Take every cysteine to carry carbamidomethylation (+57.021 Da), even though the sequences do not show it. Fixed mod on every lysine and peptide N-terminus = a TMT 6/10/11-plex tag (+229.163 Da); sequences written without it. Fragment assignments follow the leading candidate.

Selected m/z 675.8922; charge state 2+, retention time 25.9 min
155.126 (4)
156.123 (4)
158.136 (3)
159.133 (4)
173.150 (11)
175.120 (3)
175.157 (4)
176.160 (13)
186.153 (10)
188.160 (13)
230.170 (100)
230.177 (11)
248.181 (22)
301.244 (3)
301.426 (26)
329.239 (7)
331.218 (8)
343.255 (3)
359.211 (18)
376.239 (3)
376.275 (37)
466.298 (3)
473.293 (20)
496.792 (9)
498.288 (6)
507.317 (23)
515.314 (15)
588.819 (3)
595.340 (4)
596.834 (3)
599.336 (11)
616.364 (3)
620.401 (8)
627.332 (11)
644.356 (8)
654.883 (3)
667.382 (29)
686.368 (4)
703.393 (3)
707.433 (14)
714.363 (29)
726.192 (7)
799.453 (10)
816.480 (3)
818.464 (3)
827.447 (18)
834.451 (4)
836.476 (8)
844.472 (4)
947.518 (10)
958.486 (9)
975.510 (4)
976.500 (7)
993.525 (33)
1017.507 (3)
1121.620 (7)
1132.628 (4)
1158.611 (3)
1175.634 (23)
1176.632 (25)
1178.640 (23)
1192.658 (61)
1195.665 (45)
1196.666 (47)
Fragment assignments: intact tag = 230.170, y1 = 376.275, b4-NH3 = 714.363, prec-NH3^2 = 667.382, y2 = 507.317, b5-NH3 = 827.447, b1 = 359.211, b2 = 515.314, y4 = 707.433, b3-NH3 = 627.332, a6 = 947.518, y6^2 = 496.792, b6-NH3 = 958.486, y3 = 620.401, b3 = 644.356, y5 = 836.476, a1 = 331.218, b2-NH3 = 498.288, b6 = 975.510, b5 = 844.472, a3 = 616.364, y5-H2O = 818.464, a5 = 816.480
Interpretation: ERESIMK
Confidence in the match: very likely, 90%
PTMs: only the fixed ones
Calculated monoisotopic mass: 1349.7743 Da
Matched intensity: 43%
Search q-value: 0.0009
Precursor neutral mass: 1349.770 Da
Order not shown by the fragments: none

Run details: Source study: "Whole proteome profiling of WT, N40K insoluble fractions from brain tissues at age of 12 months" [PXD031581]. Organism of origin: Mus musculus. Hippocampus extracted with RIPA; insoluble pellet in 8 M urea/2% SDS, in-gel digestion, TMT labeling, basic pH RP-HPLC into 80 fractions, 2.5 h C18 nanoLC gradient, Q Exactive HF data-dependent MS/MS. Sample details: run type: fraction series; material: hippocampus; time: 12 months of age; extract: RIPA-insoluble fraction (8 M urea, 2% SDS); tmt mix: wild type and N40K transgenic; fraction: 36. The peptides result from digestion with trypsin. For these measurements the instrument was Q Exactive HF and fragmentation was done by HCD.